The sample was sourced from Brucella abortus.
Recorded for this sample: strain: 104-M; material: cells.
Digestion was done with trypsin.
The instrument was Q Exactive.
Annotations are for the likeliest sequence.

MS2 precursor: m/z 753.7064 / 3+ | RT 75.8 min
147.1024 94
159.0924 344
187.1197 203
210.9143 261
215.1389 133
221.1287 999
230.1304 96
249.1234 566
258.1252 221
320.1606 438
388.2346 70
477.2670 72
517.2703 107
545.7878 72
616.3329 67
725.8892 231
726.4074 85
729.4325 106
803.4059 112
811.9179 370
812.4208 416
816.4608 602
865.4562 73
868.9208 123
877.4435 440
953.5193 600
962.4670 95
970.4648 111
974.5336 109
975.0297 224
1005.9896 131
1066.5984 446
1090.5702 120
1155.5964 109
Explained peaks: 388.2346 (y4), 517.2703 (y5 +E), 616.3329 (y6 +V), 729.4325 (y7 +L), 816.4608 (y8 +S), 953.5193 (y9 +H), 477.2670 (y9++), 1066.5984 (y10 +L), 725.8892 (y14++), 811.9179 (y16++ +GD), 877.4435 (y17++ +M), 970.4648 (y18++ +W), 1005.9896 (y19++ +A), 249.1234 (b2 +TF), 320.1606 (b3 +A), 803.4059 (y16-NH3++), 868.9208 (y17-NH3++), 221.1287 (a2), 230.1304 (AW-CO internal), 258.1252 (AW internal), 159.0924 (imm. W), 812.4208 (y16++ isotope)
Leading candidate: TFAWMGDGNNVLHSLVEAAAR (99%)
Mods: none
Calculated mass: 2258.0902 Da
Error: +3.2 ppm
Explained intensity: 81%
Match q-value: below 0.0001
Species: Brucella abortus
Neutral mass: 2258.097 Da